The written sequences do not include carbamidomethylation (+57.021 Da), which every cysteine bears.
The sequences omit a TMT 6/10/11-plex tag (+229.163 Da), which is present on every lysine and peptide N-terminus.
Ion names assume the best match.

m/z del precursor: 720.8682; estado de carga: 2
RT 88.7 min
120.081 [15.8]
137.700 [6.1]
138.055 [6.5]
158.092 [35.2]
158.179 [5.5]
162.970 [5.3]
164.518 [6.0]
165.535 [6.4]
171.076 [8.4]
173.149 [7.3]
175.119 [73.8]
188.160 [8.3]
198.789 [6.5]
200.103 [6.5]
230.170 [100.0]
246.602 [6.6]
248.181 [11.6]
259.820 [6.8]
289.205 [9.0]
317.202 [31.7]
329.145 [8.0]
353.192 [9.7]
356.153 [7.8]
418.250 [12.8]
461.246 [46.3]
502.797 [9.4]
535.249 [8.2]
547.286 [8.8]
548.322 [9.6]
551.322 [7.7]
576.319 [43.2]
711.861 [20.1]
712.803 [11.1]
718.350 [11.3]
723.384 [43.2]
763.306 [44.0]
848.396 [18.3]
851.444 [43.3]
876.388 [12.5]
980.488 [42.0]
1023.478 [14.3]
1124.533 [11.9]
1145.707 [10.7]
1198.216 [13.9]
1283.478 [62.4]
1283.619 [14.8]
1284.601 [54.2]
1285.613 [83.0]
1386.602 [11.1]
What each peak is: Imm-F 120.081, y(1)-17 158.092, y(1) 175.119, int AQ 200.103, cleaved tag 230.170, a(1) 289.205, b(1) 317.202, int QEA 329.145, b(2) 418.250, y(4) 461.246, a(4) 548.322, b(4) 576.319, precursor-18^2 711.861, y(6) 718.350, b(5) 723.384, y(7)-17 848.396, b(6) 851.444, b(7) 980.488, y(9) 1023.478, y(10) 1124.533
Peptide matches:
1. STGTFQEAQSR, 99%
Modified residues: only the fixed ones | Molecular formula: C57[13C]4H98N17[15N]O22 | Calculated monoisotopic mass: 1439.7208 Da | Error: +0.8 ppm | Cleavages seen: 7 of 10 | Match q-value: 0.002 | Source protein: Talin-1 (TLN1, Q9Y490) | Protein positions: 1231-1241 | Species: Homo sapiens | Neutral mass: 1439.722 Da | Termini: one end was not made by the enzyme | Stretches of unproven order: G3-T4, A8-S10

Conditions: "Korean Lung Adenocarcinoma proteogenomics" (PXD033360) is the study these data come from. Organism(s): Homo sapiens. Sample conditions: material: lung tissue; clinical group: never-smoker lung adenocarcinoma without EGFR or ALK alteration; extract: tryptic peptides, high-pH reversed-phase fraction, global proteome; fraction: 24. Enzyme: trypsin. These are HCD spectra acquired on Q Exactive.